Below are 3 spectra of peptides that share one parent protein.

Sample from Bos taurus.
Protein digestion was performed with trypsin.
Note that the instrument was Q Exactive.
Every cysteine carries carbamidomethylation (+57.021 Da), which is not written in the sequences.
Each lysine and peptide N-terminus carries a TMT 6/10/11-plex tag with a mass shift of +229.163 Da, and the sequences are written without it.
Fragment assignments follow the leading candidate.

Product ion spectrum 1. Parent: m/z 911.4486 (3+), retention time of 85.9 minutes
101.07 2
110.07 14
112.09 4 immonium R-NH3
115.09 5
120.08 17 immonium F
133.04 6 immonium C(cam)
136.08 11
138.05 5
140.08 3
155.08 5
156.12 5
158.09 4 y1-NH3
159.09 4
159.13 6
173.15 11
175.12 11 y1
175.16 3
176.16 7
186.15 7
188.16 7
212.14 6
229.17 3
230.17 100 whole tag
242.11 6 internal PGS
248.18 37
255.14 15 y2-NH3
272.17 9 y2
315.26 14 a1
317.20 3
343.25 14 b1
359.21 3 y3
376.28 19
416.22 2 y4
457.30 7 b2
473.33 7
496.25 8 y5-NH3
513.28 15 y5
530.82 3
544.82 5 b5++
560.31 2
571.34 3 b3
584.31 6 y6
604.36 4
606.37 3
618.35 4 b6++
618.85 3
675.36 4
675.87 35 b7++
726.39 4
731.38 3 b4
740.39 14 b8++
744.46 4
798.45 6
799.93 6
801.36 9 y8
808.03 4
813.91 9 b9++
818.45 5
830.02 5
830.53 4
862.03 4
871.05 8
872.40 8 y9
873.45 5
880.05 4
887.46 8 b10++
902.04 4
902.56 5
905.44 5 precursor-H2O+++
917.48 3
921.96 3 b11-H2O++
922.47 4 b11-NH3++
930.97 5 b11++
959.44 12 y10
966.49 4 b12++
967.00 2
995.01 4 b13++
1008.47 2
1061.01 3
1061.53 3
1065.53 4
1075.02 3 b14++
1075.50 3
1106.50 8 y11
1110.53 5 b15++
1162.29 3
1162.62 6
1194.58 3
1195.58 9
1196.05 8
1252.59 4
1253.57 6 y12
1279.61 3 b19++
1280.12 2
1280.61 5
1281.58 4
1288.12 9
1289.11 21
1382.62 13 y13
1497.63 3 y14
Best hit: INNCKFDEFFSAGCAPGSPR (prob. 0.99)

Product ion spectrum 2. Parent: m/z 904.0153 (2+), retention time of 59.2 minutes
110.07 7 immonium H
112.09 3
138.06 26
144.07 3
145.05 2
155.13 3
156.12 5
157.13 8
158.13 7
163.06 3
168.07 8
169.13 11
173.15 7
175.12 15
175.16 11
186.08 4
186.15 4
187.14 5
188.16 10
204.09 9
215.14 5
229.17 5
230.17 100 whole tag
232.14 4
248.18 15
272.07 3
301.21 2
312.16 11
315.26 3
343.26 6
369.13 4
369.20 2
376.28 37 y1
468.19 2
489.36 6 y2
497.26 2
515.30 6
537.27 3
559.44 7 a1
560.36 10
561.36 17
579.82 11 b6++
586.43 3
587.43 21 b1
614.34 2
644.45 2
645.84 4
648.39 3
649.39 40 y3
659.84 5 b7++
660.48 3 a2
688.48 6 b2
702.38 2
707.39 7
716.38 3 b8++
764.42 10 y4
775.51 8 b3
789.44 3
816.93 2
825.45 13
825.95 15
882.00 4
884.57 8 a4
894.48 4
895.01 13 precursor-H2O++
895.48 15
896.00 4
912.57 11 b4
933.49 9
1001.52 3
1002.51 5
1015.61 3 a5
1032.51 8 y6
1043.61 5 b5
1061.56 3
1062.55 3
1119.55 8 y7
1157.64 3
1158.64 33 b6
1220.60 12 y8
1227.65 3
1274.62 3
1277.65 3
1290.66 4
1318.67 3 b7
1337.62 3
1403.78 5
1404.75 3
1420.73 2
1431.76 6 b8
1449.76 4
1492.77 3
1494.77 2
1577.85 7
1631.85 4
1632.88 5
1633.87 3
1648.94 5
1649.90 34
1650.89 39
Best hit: KTSHMDCIK (prob. 0.99)

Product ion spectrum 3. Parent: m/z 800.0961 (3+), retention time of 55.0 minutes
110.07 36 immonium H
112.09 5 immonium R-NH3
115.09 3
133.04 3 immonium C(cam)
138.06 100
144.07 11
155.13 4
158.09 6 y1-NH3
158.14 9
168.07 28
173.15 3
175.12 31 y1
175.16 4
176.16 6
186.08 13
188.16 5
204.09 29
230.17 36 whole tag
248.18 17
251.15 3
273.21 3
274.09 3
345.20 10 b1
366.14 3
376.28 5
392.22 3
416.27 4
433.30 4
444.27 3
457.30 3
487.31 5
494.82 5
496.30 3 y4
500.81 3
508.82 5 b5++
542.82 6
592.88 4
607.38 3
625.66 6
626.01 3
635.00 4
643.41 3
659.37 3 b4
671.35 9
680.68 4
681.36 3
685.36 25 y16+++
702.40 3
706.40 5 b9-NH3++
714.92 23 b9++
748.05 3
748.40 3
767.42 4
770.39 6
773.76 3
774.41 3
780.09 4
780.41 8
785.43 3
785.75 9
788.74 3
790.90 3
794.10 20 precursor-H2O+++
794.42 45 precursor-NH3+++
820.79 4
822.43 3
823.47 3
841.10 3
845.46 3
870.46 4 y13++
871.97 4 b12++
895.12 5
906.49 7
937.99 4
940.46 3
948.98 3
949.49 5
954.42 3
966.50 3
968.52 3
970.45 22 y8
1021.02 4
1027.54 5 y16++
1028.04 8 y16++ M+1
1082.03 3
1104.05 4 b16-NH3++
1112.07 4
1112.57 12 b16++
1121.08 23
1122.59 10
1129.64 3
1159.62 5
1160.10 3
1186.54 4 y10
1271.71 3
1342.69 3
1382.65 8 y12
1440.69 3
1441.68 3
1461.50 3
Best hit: DGTRKPVTDAENCHLAR (prob. 0.99)

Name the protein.
Serotransferrin (TF, Q29443).

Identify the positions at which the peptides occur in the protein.
KTSHMDCIK (60-68), INNCKFDEFFSAGCAPGSPR (494-513), DGTRKPVTDAENCHLAR (591-607).

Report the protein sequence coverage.
7% coverage, from 46 of 704 residues.